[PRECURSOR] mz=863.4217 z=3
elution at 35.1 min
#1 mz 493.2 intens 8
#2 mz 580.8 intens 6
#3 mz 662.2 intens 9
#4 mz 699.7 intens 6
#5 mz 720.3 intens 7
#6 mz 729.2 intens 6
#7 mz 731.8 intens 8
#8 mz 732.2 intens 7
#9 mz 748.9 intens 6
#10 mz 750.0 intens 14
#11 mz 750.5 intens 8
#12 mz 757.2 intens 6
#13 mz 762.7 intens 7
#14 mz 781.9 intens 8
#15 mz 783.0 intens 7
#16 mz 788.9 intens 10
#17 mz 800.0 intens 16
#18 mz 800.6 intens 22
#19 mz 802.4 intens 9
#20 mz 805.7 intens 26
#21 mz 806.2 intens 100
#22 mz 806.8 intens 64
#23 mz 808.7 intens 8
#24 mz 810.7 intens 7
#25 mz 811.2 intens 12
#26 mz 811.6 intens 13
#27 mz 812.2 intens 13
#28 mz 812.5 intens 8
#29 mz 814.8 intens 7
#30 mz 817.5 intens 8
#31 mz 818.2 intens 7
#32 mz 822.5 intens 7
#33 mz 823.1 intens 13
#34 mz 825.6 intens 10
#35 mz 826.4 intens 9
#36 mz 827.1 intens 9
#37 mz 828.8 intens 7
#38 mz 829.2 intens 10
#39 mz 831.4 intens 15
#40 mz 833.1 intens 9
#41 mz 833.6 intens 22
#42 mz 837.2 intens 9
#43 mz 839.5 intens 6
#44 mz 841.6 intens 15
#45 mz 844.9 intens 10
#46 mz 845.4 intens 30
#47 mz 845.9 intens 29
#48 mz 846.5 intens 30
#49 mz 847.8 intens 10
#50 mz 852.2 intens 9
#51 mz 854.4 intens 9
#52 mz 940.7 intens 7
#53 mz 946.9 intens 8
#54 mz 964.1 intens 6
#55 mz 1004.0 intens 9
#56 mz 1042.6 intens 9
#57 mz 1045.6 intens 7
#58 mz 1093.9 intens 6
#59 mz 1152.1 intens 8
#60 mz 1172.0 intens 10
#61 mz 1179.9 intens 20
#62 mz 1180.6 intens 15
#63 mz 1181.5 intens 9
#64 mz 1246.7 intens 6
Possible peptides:
#1 TKGPVVSNGSGFPDHNMTTSPAGTTK - 90%
Elemental formula: C109H174N32O39S | Calculated mass: 2587.2337 Da | Precursor error: +3.7 ppm | Intensity explained: 12% | Cleavages seen: 2 of 25 | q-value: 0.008 | Residues the ladder does not order: T1-V6, S7-S10, G11-K26
Fragment assignments:
831.4: y16 2+
1004.0: y20 2+
845.4: y9-H2O
846.5: y9-NH3
788.9: b16-H2O 2+
854.4: b17-H2O 2+

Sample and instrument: The sample derives from Arabidopsis thaliana. Seedlings grown 12 days on Cu-sufficient or Cu-deficient plates; TST-AGO1 complexes purified on Strep-Tactin XT; short SDS-PAGE, in-gel trypsin digestion, C18 desalting; nanoLC C18 60 min gradient, Orbitrap Fusion positive DDA Top50 with CID ion-trap MS/MS. Experimental condition: strain: Col-0; material: seedlings; time: 12 days growth; extract: Strep-Tactin affinity purification of TST-AGO1 complexes. Digestion protease: trypsin. The spectra come from Orbitrap Fusion, and fragmentation was by CID. The fragment scans are low resolution (about ±0.5 m/z).